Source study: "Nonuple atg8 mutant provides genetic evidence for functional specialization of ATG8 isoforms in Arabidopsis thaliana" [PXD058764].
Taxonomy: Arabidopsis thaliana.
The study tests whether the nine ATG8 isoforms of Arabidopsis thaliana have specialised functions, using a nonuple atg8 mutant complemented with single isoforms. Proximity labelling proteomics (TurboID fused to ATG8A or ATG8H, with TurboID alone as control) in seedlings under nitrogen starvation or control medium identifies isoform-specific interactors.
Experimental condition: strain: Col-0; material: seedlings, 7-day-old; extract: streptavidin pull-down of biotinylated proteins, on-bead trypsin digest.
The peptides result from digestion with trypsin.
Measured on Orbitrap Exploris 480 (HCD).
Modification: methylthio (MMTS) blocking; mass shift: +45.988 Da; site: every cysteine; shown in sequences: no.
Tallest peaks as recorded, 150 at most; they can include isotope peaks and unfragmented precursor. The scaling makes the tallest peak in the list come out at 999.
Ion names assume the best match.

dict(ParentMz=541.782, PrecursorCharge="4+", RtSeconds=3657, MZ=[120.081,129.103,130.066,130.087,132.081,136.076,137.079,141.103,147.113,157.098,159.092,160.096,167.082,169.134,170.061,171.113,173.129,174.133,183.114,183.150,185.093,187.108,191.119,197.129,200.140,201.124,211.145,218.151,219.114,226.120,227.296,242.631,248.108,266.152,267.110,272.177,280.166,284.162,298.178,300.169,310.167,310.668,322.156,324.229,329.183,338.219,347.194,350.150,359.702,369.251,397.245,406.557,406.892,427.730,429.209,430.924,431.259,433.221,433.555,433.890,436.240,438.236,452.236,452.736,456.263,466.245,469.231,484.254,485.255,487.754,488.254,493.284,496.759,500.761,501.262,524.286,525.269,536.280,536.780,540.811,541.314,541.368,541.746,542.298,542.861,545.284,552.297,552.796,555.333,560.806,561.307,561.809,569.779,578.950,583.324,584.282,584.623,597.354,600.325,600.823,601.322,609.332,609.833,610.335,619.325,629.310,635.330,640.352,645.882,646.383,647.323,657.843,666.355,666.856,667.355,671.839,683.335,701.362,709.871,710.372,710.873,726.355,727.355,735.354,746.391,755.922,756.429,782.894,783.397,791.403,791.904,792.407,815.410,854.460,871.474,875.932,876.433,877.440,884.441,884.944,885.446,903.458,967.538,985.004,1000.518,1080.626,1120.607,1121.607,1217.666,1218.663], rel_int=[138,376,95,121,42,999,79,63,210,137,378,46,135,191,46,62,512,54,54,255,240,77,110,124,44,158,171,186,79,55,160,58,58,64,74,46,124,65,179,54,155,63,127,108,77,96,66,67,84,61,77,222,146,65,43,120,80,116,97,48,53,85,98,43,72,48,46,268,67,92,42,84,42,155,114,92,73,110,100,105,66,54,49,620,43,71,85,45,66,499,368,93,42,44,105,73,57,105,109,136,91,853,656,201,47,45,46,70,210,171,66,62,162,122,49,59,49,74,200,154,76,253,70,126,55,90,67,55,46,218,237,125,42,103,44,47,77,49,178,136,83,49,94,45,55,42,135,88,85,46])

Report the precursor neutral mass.
Result 2163.099 Da; calc: (m/z − 1.00728) × 4.

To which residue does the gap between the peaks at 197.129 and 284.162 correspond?
That is a gap of 87.033, so it matches serine (S) (residue mass 87.032).

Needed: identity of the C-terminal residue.
Lysine, K.

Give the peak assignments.
- 120.081: imm(F)
- 129.103: y1-H2O
- 130.087: y1-NH3
- 136.076: imm(Y)
- 137.079: imm(Y) isotope
- 147.113: y1
- 157.098: internal-PS-CO
- 159.092: imm(W)
- 160.096: imm(W) isotope
- 167.082: internal-PS-H2O
- 169.134: a2
- 185.093: internal-PS
- 197.129: b2
- 200.140: y2-H2O
- 201.124: y2-NH3
- 218.151: y2
- 242.631: y4++
- 266.152: b3-H2O
- 267.110: internal-HE
- 272.177: internal-IW-CO
- 280.166: internal-PSI-H2O
- 284.162: b3
- 298.178: internal-PSI
- 300.169: internal-IW
- 322.156: internal-WY-CO
- 329.183: y3-H2O
- 347.194: y3
- 350.150: internal-WY
- 369.251: a4
- 397.245: b4
- 406.557: y10+++
- 406.892: y10+++ isotope
- 466.245: y4-H2O
- 484.254: y4
- 485.255: y4 isotope
- 552.297: y9-NH3++
- 552.796: y9-NH3++ isotope
- 555.333: a5
- 560.806: y9++
- 561.307: y9++ isotope
- 561.809: y9++ 2nd isotope
- 583.324: b5
- 597.354: internal-PPFRV
- 600.325: y10-H2O++
- 600.823: y10-NH3++
- 601.322: y10-NH3++ isotope
- 609.332: y10++
- 609.833: y10++ isotope
- 610.335: y10++ 2nd isotope
- 647.323: internal-PSIWY
- 657.843: y11-NH3++
- 666.355: y11++
- 666.856: y11++ isotope
- 667.355: y11++ 2nd isotope
- 701.362: y12-NH3++
- 709.871: y12++
- 710.372: y12++ isotope
- 710.873: y12++ 2nd isotope
- 746.391: b6
- 782.894: y13-NH3++
- 783.397: y13-NH3++ isotope
- 791.403: y13++
- 791.904: y13++ isotope
- 792.407: y13++ 2nd isotope
- 815.410: b7-H2O
- 875.932: y14-NH3++
- 876.433: y14-NH3++ isotope
- 884.441: y14++
- 884.944: y14++ isotope
- 885.446: y14++ 2nd isotope
- 1120.607: y9
- 1121.607: y9 isotope
- 1217.666: y10
- 1218.663: y10 isotope

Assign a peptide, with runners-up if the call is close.
VPSIWYSNPPFRVHHEAK
Certainty: 99%

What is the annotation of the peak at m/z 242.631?
m/z 242.631 is labelled y4++, which refers to the last 4 residues (HEAK), charge 2+.

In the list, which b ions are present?
b2, b3, b4, b5 and b6.